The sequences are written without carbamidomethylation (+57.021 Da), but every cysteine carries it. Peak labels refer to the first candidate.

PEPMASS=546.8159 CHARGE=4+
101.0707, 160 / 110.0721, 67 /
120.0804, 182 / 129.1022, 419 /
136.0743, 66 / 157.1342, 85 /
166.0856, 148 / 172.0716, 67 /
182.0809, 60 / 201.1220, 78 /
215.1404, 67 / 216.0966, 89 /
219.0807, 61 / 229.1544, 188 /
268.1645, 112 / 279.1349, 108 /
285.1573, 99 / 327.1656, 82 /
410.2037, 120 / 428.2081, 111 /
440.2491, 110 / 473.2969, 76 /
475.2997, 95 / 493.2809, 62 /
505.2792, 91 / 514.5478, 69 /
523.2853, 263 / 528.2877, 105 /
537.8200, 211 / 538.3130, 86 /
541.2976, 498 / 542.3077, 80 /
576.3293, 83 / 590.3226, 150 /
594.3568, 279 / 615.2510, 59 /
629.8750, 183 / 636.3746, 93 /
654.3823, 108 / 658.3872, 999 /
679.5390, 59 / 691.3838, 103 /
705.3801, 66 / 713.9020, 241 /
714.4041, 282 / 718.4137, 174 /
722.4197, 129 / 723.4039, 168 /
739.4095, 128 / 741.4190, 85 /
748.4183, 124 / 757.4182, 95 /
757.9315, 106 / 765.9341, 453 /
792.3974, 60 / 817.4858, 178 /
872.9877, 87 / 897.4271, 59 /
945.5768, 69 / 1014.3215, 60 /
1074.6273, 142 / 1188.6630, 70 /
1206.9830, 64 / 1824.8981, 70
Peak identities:
475.2997 y(4)
590.3226 y(5)
718.4137 y(6)
817.4858 y(7)
945.5768 y(8)
473.2969 y(8)(2+)
1074.6273 y(9)
537.8200 y(9)(2+)
594.3568 y(10)(2+)
629.8750 y(11)(2+)
658.3872 y(12)(2+)
722.4197 y(13)(2+)
765.9341 y(14)(2+)
872.9877 y(16)(2+)
440.2491 b(4)
541.2976 b(5)
654.3823 b(6)
741.4190 b(7)
129.1022 y(1)-H2O
713.9020 y(13)-NH3(2+)
757.4182 y(14)-NH3(2+)
523.2853 b(5)-H2O
636.3746 b(6)-H2O
723.4039 b(7)-H2O
542.3077 precursor-H2O(4+)
201.1220 int IS
215.1404 int TI
216.0966 int SQ
327.1656 int PTQ
101.0707 imm Q
714.4041 y(13)-NH3(2+) isotope
Interpretation: LPTQTISQGAIEKVKDATRK (confident)
PTMs: none; Precursor error: +3.3 ppm; Bonds covered: 13 of 19; Taxon: Homo sapiens; Neutral mass: 2183.234 Da

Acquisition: The material is from Homo sapiens. Fragmentation = HCD.